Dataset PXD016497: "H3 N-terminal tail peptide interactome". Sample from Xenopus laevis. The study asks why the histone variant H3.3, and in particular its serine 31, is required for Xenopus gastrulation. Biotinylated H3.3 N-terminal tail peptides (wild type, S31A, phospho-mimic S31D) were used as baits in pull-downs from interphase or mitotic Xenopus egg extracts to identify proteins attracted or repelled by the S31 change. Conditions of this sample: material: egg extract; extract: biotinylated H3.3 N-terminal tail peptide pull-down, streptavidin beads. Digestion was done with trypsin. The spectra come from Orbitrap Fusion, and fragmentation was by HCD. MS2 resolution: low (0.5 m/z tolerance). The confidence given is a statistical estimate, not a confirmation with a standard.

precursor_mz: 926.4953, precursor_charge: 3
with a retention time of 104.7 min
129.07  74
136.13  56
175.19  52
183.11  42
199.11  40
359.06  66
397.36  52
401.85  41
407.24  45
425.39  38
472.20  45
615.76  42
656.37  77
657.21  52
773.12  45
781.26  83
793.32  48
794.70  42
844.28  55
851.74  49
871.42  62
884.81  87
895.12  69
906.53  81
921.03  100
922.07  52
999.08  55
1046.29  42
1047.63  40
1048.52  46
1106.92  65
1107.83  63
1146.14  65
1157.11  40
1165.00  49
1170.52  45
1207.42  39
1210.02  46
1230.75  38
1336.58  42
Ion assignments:
175.19 y1
359.06 y3
397.36 y7++
472.20 y4
656.37 y6
781.26 b8
793.32 y7
851.74 y23+++
906.53 y8
999.08 y17++
1106.92 y20++
1210.02 b22++
Possible sequences:
* KPLLNSGAWFDATQNDLLHAILPSR | 90%
Formula: C126H197N35O36
Matched intensity: 33%
Cleavages seen: 9 of 24
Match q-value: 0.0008
Measured neutral mass: 2776.464 Da